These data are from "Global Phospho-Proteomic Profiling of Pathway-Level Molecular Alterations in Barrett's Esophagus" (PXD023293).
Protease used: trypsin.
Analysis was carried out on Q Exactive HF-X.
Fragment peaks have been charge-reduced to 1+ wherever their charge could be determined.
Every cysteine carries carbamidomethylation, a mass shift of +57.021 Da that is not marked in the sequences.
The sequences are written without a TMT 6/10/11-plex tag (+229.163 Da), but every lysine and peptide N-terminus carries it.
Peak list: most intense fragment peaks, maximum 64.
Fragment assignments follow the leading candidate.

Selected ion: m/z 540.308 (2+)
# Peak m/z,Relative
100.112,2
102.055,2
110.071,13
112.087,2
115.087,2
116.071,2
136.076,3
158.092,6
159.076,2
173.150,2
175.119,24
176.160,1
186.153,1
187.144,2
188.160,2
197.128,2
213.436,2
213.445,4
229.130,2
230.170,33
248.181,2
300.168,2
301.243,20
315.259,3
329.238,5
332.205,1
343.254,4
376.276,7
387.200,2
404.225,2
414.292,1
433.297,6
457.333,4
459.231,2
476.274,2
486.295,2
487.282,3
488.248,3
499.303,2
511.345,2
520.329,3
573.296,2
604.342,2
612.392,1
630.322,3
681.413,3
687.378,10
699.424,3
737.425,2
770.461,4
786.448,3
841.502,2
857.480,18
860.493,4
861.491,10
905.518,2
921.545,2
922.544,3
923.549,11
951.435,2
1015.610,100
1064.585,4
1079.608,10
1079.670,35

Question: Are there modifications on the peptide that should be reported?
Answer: Yes. To report: oxidation on M2.

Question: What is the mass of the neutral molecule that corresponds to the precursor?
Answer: M = (m/z − 1.00728) × 2 = 1078.601 Da.

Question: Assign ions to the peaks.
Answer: y1 (175.119), y4 (404.225), y6 (604.342), b1 (329.238), b2 (476.274), y1-NH3 (158.092), y2-NH3 (229.130), y3-NH3 (300.168), y4-NH3 (387.200), y5-NH3 (488.248), y7-CH4SO (687.378), b3-CH4SO (511.345), b4-CH4SO (612.392), b5-CH4SO (699.424), b6-CH4SO (770.461), b7-CH4SO (841.502), a1 (301.243), parent (1079.608), imm(R-NH3) (112.087), whole tag (230.170)

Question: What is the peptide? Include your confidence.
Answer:
1. VM[Oxidation]VTSAAR (98%)

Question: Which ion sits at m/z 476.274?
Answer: m/z 476.274 corresponds to b2, i.e. the first 2 residues (VM), charge 1+.

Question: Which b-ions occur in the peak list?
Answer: b1 and b2.

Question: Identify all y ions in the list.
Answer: y1, y4 and y6.